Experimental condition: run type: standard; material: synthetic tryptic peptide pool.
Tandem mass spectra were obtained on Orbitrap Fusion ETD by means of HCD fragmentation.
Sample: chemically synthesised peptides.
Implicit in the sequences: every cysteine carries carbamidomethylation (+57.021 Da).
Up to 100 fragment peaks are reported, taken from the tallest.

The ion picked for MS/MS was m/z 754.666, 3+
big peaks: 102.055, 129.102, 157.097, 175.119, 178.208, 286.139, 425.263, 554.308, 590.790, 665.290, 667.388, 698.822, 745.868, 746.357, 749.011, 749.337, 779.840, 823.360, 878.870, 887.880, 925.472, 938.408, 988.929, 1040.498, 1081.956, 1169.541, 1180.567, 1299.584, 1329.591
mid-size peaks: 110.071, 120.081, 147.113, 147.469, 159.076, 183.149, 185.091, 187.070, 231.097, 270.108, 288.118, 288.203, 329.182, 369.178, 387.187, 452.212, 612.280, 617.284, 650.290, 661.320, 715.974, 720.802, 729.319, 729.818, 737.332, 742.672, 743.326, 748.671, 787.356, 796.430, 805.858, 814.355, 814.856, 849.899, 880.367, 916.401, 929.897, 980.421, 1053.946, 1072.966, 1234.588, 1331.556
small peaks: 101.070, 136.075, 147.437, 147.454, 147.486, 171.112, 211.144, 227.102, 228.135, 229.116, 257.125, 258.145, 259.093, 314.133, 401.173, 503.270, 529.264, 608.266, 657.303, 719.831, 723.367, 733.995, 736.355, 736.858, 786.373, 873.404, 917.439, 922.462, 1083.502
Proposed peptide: VGETTESTQCEDEELEHLR
Reliability: confident, 99%
Molecular formula: C90H144N26O40S | Explained intensity: 55% | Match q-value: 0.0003
Explained peaks: {"101.070": "immonium Q", "102.055": "immonium E", "110.071": "immonium H", "129.102": "a2", "157.097": "b2", "159.076": "int GE-CO", "175.119": "y1", "187.070": "int GE", "231.097": "int ET", "258.145": "a3", "259.093": "int EE", "270.108": "int GET-H2O", "286.139": "b3", "288.118": "int GET", "288.203": "y2", "369.178": "b4-H2O", "387.187": "b4", "425.263": "y3", "554.308": "y4", "617.284": "b6", "665.290": "y10^2", "667.388": "y5", "720.802": "y11-NH3^2", "729.319": "y11^2", "729.818": "y11^2 isotope", "779.840": "y12^2", "787.356": "b8-H2O", "796.430": "y6", "814.355": "y13-H2O^2", "814.856": "y13-H2O^2 isotope", "823.360": "y13^2", "878.870": "y14-H2O^2", "887.880": "y14^2", "925.472": "y7", "929.897": "y15-NH3^2", "938.408": "y15^2", "980.421": "y16-NH3^2", "988.929": "y16^2", "1040.498": "y8", "1072.966": "y18-H2O^2", "1081.956": "y18^2", "1169.541": "y9"}